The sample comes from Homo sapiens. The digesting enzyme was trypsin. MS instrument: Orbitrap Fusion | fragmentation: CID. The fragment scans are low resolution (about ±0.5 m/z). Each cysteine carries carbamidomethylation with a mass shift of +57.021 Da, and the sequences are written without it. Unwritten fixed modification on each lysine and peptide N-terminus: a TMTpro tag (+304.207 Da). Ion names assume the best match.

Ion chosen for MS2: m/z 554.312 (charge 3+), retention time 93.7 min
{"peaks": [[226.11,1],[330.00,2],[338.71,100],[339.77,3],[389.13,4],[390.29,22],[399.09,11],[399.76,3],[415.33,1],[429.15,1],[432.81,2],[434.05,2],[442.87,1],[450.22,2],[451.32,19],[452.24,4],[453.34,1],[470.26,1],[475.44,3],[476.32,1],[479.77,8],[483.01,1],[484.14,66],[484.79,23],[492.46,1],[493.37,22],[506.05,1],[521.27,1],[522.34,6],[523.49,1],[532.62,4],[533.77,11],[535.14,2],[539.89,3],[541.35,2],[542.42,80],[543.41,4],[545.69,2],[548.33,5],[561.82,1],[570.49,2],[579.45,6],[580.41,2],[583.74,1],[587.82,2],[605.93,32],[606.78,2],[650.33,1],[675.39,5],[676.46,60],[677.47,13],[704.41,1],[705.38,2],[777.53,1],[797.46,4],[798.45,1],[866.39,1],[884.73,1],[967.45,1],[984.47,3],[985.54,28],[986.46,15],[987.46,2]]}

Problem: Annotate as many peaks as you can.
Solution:
  338.71 y4++
  389.13 y5++
  432.81 y6++
  451.32 y1+
  484.14 b6-H2O++
  493.37 b6++
  522.34 y2+
  523.49 y2+ iso1
  579.45 y3+
  580.41 y3+ iso1
  676.46 y4+
  677.47 y4+ iso1
  797.46 b4+
  798.45 b4+ iso1
  985.54 b6+
  986.46 b6+ iso1

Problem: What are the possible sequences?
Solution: M(ox)PTFSTPGAK
Match probability: 99%

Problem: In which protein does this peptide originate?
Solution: Neuroblast differentiation-associated protein AHNAK (AHNAK, Q09666), residues 633 to 642.

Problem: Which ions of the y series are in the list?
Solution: y1, y2, y3, y4, y5 and y6.